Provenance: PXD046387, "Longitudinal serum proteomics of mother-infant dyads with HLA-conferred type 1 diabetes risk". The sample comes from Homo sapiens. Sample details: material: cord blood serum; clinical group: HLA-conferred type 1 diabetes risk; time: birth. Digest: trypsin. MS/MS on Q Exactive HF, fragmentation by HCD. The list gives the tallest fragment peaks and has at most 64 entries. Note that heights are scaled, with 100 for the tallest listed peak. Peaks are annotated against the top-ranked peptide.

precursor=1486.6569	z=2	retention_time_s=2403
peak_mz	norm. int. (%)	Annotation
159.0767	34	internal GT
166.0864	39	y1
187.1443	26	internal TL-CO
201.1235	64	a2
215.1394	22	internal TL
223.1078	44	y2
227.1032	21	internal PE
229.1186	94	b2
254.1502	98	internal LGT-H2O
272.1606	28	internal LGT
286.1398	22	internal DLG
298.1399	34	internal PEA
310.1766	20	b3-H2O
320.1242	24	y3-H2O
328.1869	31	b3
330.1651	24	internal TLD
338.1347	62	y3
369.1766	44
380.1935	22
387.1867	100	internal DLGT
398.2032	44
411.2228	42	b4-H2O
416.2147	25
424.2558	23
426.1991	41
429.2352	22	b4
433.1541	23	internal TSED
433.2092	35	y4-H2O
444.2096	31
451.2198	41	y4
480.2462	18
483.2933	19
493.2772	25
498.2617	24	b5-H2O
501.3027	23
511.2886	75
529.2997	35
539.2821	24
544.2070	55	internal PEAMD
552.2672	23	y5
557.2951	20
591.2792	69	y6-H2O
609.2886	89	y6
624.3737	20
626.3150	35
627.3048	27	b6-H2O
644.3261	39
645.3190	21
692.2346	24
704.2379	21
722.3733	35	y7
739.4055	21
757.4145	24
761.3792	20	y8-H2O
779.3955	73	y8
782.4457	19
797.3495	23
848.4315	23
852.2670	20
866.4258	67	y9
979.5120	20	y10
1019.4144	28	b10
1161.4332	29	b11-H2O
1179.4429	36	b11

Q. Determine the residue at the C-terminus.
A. F, that is, phenylalanine.

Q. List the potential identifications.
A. EVVTSEDGSDC[+57.0215]PEAMDLGTLSGIGTLDGF
Assignment confidence: 0.99

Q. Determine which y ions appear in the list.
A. y1, y2, y3, y4, y5, y6, y7, y8, y9 and y10.

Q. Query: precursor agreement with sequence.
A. Referenced to the computed m/z of 1486.6548, the error is +1.4 ppm.